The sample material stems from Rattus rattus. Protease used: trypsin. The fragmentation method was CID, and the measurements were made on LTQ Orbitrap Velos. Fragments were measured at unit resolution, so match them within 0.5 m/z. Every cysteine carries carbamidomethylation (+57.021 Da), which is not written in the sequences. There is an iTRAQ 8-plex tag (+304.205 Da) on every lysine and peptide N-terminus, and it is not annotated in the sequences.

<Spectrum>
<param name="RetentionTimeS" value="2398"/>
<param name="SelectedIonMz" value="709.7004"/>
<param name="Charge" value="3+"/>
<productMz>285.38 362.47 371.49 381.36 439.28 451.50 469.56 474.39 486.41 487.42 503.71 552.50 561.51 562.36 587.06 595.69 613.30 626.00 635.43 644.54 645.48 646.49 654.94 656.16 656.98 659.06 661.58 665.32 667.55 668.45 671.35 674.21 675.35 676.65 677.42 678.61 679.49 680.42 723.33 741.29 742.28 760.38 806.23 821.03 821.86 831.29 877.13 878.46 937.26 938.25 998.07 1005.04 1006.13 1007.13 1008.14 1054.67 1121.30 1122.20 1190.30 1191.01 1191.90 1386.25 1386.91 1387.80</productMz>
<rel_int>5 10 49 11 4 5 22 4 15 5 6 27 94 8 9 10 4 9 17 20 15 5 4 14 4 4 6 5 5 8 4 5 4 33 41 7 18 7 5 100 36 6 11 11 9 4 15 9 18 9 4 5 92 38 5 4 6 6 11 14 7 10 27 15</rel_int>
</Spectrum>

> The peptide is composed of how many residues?
Length: 17 residues.

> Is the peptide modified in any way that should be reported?
No, there is none to report.

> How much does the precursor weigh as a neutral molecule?
2126.079 Da, obtained as 3 × (m/z − 1.00728).

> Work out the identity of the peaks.
486.41	y_4
741.29	y_7 +PGT
371.49	y_7(2+)
937.26	y_9 +PV
469.56	y_9(2+)
561.51	y_11(2+) +PS
626.00	y_12(2+) +E
661.58	y_13(2+) +A
677.42	b_3 +ENE
806.23	b_4 +E
877.13	b_5 +A
1006.13	b_6 +E
1190.30	b_8 +PS
595.69	b_8(2+)
723.33	y_7-H2O
635.43	b_9-H2O(2+)
644.54	b_9(2+) or y_6
487.42	y_4 M+1
678.61	b_3 M+1
938.25	y_9 M+1
1007.13	b_6 M+1

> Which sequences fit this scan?
ENEEAEPSPVPGTPTLR (secure, 99%)

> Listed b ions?
b3, b4, b5, b6 and b8.

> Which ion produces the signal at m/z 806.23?
You are looking at b_4 at m/z 806.23, which corresponds to the first 4 residues (ENEE), charge 1+.

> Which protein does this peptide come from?
ATP-binding cassette subfamily C member 4 (Abcc4, F1M3J4, Rattus norvegicus), residues 634 to 650.